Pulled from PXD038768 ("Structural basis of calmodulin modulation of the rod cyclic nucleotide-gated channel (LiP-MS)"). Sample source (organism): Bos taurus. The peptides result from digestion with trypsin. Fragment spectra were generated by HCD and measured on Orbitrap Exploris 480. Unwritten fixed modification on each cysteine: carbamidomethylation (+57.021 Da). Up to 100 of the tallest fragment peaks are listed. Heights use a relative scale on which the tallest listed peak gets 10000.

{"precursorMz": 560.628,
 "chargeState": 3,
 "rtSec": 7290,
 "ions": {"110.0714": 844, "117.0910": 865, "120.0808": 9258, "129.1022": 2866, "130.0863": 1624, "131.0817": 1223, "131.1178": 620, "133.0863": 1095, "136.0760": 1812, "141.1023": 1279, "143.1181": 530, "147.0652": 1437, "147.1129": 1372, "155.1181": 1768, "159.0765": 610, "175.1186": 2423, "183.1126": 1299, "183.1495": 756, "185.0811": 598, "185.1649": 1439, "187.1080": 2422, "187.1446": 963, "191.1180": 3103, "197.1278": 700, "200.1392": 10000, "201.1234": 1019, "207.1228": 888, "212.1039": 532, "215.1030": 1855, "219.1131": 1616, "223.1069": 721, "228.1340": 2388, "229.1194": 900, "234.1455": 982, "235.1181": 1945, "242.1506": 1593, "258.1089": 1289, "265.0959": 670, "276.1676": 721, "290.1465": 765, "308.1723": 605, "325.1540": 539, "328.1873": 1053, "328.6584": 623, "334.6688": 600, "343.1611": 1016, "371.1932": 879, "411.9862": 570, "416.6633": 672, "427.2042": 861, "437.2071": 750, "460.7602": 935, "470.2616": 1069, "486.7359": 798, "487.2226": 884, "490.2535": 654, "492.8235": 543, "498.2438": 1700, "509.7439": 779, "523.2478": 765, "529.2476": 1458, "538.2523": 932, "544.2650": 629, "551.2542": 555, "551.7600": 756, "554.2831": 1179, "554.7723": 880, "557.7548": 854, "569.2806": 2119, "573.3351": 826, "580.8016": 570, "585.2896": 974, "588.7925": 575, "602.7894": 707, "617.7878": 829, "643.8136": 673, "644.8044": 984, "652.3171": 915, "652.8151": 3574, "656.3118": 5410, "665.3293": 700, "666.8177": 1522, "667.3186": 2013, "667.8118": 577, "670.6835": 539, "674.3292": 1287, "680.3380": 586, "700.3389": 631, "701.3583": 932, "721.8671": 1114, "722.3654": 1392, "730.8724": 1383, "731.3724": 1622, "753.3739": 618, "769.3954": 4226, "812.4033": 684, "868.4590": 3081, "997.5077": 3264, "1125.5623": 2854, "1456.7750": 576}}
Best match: NIDVLQEVLSAAHDR - 0.99
Formula: C71H118N22O25
Source protein: Rhophilin-2 (RHPN2, A4FUC9)
Protein positions: 435-449
Neutral mass: 1678.862 Da
Residues whose order the peaks leave open: N1-I2, V4-L5
Fragment assignments:
mz,ion
200.1392,a2+
656.3118,y6+
769.3954,y7+
997.5077,y9+
868.4590,y8+
1125.5623,y10+
175.1186,y1+
228.1340,b2+
569.2806,y5+
498.2438,y4+
554.2831,y10-H2O++
470.2616,internal VLQE
328.1873,internal IDV
343.1611,b3+
554.7723,y10-NH3++
371.1932,internal LQE
427.2042,y3+
110.0714,immonium H
290.1465,y2+
812.4033,b7+
490.2535,y9-H2O++
328.6584,y6++
753.3739,b14++
325.1540,b3-H2O+